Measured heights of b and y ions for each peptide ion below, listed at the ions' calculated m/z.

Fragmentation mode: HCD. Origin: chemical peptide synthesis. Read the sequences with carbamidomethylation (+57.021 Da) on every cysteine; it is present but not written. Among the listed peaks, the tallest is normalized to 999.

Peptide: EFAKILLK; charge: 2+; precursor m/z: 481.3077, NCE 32
147.113 / 999 "y1"
260.197 / 444 "y2"
277.118 / 170 "b2"
307.734 / 60 "y5++"
343.252 / 166 "y6++"
348.155 / 36 "b3"
373.281 / 360 "y3"
416.786 / 352 "y7++"
476.250 / 52 "b4"
486.365 / 429 "y4"
589.334 / 129 "b5"
614.460 / 332 "y5"
685.497 / 742 "y6"
702.419 / 168 "b6"
815.503 / 64 "b7"
832.565 / 85 "y7"

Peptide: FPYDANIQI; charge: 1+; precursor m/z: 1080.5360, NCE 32
245.128 / 564 "b2"
260.160 / 156 "y2"
408.192 / 204 "b3"
523.219 / 823 "b4"
594.256 / 578 "b5"
708.299 / 999 "b6"
821.383 / 645 "b7"
949.441 / 142 "b8"

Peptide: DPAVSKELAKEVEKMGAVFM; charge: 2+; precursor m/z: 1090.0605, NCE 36
150.058 / 12 "y1"
213.087 / 214 "b2"
284.124 / 999 "b3"
297.127 / 137 "y2"
383.193 / 284 "b4"
396.195 / 13 "y3"
470.225 / 128 "b5"
524.254 / 4 "y5"
584.814 / 8 "b11++"
598.320 / 62 "b6"
634.348 / 39 "b12++"
655.294 / 18 "y6"
698.870 / 7 "b13++"
727.362 / 138 "b7"
762.917 / 36 "b14++"
783.389 / 72 "y7"
828.437 / 50 "b15++"
840.446 / 85 "b8"
855.452 / 19 "y15++"
856.948 / 24 "b16++"
892.467 / 93 "b17++"
898.968 / 26 "y16++"
911.483 / 87 "b9"
942.001 / 113 "b18++"
948.502 / 9 "y17++"
984.021 / 7 "y18++"
1011.500 / 21 "y9"
1015.535 / 59 "b19++"
1032.547 / 115 "y19++"
1039.578 / 15 "b10"
1140.543 / 31 "y10"
1168.621 / 31 "b11"
1267.689 / 32 "b12"
1268.638 / 48 "y11"
1339.675 / 28 "y12"
1396.732 / 16 "b13"
1452.759 / 11 "y13"

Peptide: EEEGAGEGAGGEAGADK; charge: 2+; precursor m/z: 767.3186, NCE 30
259.092 / 183 "b2"
262.140 / 102 "y2"
388.135 / 87 "b3"
390.198 / 175 "y4"
461.235 / 280 "y5"
590.278 / 87 "y6"
647.299 / 175 "y7"
704.321 / 586 "y8"
775.358 / 152 "y9"
832.380 / 999 "y10"
961.422 / 177 "y11"
1018.444 / 987 "y12"
1089.481 / 146 "y13"
1146.502 / 379 "y14"
1275.545 / 101 "y15"

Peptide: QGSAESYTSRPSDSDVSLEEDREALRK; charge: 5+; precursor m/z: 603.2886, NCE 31
147.113 / 13 "y1"
186.087 / 38 "b2"
244.171 / 5 "y4++"
273.119 / 29 "b3"
303.214 / 6 "y2"
344.156 / 30 "b4"
382.535 / 3 "y9+++"
386.743 / 72 "y6++"
416.298 / 4 "y3"
420.230 / 31 "y10+++"
444.257 / 51 "y7++"
449.241 / 28 "y11+++"
473.199 / 46 "b5"
482.263 / 16 "y12+++"
487.335 / 13 "y4"
508.778 / 98 "y8++"
534.241 / 13 "b10++"
560.231 / 54 "b6"
573.299 / 432 "y9++"
616.378 / 4 "y5"
626.284 / 4 "b12++"
629.841 / 345 "y10++"
649.320 / 6 "y17+++"
673.357 / 999 "y11++"
683.797 / 17 "b13++"
701.354 / 8 "y18+++"
722.891 / 131 "y12++"
727.313 / 22 "b14++"
730.365 / 98 "y19+++"
764.047 / 279 "y20+++"
780.405 / 33 "y13++"
784.827 / 123 "b15++"
818.402 / 56 "y21+++"
823.921 / 12 "y14++"
834.361 / 9 "b16++"
973.477 / 12 "y17++"
1067.475 / 9 "b10"

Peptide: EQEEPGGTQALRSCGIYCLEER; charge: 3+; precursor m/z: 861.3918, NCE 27
175.119 / 29 "y1"
258.108 / 40 "b2"
304.162 / 23 "y2"
387.151 / 32 "b3"
721.829 / 28 "y11++"
778.371 / 16 "y12++"
813.890 / 24 "y13++"
869.382 / 20 "y6"
877.919 / 41 "y14++"
928.443 / 26 "y15++"
956.954 / 53 "y16++"
985.465 / 95 "y17++"
1033.991 / 999 "y18++"
1039.488 / 16 "y8"
1098.512 / 103 "y19++"
1163.034 / 134 "y20++"